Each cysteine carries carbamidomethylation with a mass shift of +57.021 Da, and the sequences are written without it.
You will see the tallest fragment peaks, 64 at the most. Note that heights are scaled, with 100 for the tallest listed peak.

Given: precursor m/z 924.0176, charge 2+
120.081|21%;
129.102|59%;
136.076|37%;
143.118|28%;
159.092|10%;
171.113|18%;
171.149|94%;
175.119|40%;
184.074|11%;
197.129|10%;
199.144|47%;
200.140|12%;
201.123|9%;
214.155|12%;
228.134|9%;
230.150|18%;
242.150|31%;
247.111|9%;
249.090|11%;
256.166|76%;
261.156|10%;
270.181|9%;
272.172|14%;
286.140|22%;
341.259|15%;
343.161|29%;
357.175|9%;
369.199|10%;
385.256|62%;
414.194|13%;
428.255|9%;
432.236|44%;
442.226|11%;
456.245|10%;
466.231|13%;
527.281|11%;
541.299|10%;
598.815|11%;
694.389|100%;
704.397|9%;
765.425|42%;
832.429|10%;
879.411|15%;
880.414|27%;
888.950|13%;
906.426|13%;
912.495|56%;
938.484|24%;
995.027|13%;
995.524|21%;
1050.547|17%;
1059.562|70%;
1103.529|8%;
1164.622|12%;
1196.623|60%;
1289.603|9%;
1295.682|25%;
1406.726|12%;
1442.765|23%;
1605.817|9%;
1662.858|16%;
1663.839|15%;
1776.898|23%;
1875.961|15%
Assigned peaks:
* 120.081 = imm F
* 200.140 = b2
* 1164.622 = y11
* 1406.726 = y13
* 261.156 = y2
* 704.397 = y7
Putative peptide: AKLQEIFEAIAASITKN
Estimated confidence: 0.85
Chemical formula: C83H139N21O26
Monoisotopic mass: 1846.0200 Da
Error: +0.3 ppm
Backbone bonds with an ion: 5 of 16
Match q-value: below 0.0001
Protein match: Apolipoprotein A-I (LOC127362115, A0A8P4GDQ8)
Protein positions: 247-263

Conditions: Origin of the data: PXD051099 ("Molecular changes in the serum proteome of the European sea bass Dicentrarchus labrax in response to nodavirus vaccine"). The sample was obtained from Dicentrarchus labrax. Experimental condition: material: blood serum. For digestion, trypsin was used. Instrument: Orbitrap Exploris 480.